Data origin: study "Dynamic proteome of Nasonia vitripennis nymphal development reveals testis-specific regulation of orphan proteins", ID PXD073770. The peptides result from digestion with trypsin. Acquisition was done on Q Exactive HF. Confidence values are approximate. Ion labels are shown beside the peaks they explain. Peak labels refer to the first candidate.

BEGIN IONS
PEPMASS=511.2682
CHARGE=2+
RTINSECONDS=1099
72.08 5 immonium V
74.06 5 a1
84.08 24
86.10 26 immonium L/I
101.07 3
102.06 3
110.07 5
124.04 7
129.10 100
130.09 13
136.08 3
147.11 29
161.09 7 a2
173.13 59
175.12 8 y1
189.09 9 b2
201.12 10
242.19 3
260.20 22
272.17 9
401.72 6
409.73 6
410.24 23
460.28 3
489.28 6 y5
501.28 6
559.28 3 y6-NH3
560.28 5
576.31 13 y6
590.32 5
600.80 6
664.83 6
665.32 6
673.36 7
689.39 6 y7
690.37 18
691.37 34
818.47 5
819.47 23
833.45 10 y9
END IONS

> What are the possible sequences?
{"TSGSLSGSVAR": "99%"}

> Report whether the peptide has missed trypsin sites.
Zero missed sites.

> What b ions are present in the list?
b2.

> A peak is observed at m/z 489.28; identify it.
The m/z 489.28 peak is y5, meaning the last 5 residues (GSVAR), charge 1+.